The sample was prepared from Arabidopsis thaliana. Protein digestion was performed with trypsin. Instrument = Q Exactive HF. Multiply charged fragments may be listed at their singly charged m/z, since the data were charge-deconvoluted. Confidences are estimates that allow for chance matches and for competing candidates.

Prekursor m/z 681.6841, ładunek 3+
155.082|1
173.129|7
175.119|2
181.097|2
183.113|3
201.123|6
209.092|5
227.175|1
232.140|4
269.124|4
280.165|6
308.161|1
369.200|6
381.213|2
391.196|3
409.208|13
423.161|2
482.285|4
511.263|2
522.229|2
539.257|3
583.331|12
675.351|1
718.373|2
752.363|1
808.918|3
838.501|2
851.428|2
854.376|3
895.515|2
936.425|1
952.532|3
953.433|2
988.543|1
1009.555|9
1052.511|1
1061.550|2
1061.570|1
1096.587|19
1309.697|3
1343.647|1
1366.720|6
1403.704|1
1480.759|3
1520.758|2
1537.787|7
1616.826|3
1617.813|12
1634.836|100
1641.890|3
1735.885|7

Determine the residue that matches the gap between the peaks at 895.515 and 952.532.
Measured gap 57.017 versus residue mass 57.021: a match to glycine (G).

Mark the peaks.
175.119 = y1 +R, 232.140 = y2 +G, 369.200 = y3 +H, 482.285 = y4 +L, 583.331 = y5 +T, 895.515 = y9, 952.532 = y10 +G, 1009.555 = y11 +G, 1096.587 = y12 +S, 1309.697 = y15 +GGV, 1366.720 = y16 +G, 1480.759 = y17 +N, 1537.787 = y18 +G, 1634.836 = y19 +P, 1735.885 = y20 +T, 209.092 = b2 +(pyro)-QP, 308.161 = b3 +V, 409.208 = b4 +T, 675.351 = y16-NH3(2+), 1520.758 = y18-NH3, 1616.826 = y19-H2O, 1617.813 = y19-NH3, 808.918 = y19-H2O(2+), 391.196 = b4-H2O, 1343.647 = b17-H2O, 181.097 = a2, 280.165 = a3, 381.213 = a4, 155.082 = int(PG), 173.129 = int(VT-CO), 183.113 = int(VT-H2O), 201.123 = int(VT), 269.124 = int(PGN)

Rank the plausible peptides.
(pyro)-QPVTPGNGGGVSGGGGVVTLHGR
Confidence in the match: 99%